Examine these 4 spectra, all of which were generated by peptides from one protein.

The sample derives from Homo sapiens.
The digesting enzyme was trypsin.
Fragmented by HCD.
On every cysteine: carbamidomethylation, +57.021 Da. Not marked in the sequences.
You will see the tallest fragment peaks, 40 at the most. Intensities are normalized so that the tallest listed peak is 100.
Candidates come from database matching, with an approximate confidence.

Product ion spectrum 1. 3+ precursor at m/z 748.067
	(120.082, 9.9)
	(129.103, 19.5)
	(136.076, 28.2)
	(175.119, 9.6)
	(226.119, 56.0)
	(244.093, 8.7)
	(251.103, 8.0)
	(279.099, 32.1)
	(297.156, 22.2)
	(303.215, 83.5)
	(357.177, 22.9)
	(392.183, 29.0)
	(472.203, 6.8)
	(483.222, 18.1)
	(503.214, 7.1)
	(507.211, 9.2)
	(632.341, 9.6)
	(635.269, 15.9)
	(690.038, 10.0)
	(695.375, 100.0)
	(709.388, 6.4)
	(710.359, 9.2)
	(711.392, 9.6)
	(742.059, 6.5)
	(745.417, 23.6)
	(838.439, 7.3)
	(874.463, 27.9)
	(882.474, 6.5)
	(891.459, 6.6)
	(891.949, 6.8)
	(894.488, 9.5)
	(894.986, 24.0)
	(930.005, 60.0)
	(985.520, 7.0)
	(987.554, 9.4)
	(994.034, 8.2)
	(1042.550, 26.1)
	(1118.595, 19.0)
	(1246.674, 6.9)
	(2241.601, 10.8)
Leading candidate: ASPQAADLLEKMLELDVDKR (0.99)
Ion assignments: {"175.12": "y1", "297.16": "internal PQA", "303.22": "y2", "483.22": "internal PQAAD", "632.34": "y5", "695.38": "y18+++", "742.06": "p-H2O+++", "745.42": "y6", "874.46": "y7", "894.49": "y15++", "930.01": "y16++", "985.52": "y17-NH3++", "987.55": "y8", "994.03": "y17++", "1042.55": "y18++", "1118.60": "y9", "1246.67": "y10"}

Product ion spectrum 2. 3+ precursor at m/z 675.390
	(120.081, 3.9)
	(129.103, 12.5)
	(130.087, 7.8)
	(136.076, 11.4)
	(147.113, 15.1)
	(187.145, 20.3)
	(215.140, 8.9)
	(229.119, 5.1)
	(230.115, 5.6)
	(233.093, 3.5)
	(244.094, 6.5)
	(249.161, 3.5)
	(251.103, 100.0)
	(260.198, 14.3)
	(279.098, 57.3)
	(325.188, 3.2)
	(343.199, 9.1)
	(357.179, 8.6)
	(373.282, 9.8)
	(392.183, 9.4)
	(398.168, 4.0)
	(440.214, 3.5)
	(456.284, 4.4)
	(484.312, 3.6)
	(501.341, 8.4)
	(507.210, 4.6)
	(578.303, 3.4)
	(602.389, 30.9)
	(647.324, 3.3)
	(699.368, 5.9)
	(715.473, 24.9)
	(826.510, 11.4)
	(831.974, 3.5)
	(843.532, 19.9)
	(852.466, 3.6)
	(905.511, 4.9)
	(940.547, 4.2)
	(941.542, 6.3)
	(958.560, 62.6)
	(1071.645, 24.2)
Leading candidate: TLFKGKDYLDQLTQILK (0.99)
Ion assignments: {"120.08": "imm(F)", "129.10": "y1-H2O", "130.09": "y1-NH3", "136.08": "imm(Y)", "147.11": "y1", "187.15": "y3++", "215.14": "b2", "229.12": "internal LD", "230.12": "internal TQ", "244.09": "internal DQ", "251.10": "internal DY-CO", "260.20": "y2", "279.10": "internal DY", "325.19": "internal QLT-H2O", "343.20": "internal QLT", "357.18": "internal LDQ", "373.28": "y3", "392.18": "internal DYL", "456.28": "internal LTQI", "484.31": "y4-NH3", "501.34": "y4", "507.21": "internal DYLD", "602.39": "y5", "715.47": "y6", "826.51": "y7-NH3", "831.97": "y14++", "843.53": "y7", "905.51": "y15++", "940.55": "y8-H2O", "958.56": "y8", "1071.65": "y9"}

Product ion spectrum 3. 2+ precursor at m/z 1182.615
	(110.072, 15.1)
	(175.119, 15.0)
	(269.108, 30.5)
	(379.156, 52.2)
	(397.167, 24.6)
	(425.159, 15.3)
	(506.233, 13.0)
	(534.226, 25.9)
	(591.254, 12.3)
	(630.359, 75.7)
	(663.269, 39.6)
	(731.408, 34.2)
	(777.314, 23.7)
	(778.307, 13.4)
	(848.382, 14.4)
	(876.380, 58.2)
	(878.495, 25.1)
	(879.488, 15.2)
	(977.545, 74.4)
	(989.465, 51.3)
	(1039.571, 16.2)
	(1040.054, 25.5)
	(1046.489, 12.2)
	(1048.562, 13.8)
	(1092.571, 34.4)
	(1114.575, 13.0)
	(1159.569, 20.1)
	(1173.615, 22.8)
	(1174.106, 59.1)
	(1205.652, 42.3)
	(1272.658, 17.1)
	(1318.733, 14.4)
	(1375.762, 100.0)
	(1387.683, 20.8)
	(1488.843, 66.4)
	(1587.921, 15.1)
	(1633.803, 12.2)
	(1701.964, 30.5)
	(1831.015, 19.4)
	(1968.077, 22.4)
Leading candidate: HMQHENVIGLLDVFTPASSLR (0.99)
Ion assignments: {"110.07": "imm(H)", "175.12": "y1", "269.11": "b2", "379.16": "b3-H2O", "397.17": "b3", "506.23": "a4", "534.23": "b4", "630.36": "y6", "663.27": "b5", "731.41": "y7", "777.31": "b6", "848.38": "a7", "876.38": "b7", "977.55": "y9", "989.47": "b8", "1040.05": "y19-NH3++", "1046.49": "b9", "1048.56": "y19++", "1092.57": "y10", "1159.57": "b10", "1173.62": "p-H2O++", "1174.11": "p-NH3++", "1205.65": "y11", "1272.66": "b11", "1318.73": "y12", "1375.76": "y13", "1387.68": "b12", "1488.84": "y14", "1587.92": "y15", "1701.96": "y16", "1831.02": "y17", "1968.08": "y18"}

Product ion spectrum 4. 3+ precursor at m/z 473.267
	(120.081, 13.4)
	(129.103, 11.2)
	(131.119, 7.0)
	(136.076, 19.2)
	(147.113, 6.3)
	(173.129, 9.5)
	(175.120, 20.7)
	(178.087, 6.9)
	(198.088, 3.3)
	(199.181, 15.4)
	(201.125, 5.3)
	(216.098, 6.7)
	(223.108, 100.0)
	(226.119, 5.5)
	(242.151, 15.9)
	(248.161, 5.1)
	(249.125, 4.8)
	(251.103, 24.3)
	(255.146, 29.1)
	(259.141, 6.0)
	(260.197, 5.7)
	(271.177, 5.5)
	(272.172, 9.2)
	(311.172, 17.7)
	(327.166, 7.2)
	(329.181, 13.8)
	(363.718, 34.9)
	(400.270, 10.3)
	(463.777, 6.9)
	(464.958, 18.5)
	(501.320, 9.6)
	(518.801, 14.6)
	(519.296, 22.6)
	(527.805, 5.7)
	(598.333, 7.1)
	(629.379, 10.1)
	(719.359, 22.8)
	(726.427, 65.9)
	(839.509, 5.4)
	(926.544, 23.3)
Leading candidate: SYIQSLPQTPRK (0.99)
Ion assignments: {"129.10": "y1-H2O", "136.08": "imm(Y)", "147.11": "y1", "173.13": "internal SL-CO", "198.09": "internal QS-H2O", "201.13": "internal SL", "216.10": "internal QS", "223.11": "a2", "226.12": "internal PQ", "242.15": "internal IQ", "251.10": "b2", "311.17": "internal IQS-H2O", "327.17": "internal PQT", "329.18": "internal IQS", "363.72": "y6++", "400.27": "y3", "463.78": "y8++", "501.32": "y4", "518.80": "y9-H2O++", "519.30": "y9-NH3++", "527.81": "y9++", "629.38": "y5", "726.43": "y6", "839.51": "y7", "926.54": "y8"}

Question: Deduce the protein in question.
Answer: Mitogen-activated protein kinase 13 (MAPK13, O15264).

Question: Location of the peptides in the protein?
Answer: HMQHENVIGLLDVFTPASSLR (78-98), TLFKGKDYLDQLTQILK (221-237), SYIQSLPQTPRK (257-268), ASPQAADLLEKMLELDVDKR (277-296).

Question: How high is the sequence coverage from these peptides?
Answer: Sequence coverage is 19% (70 of 365 residues).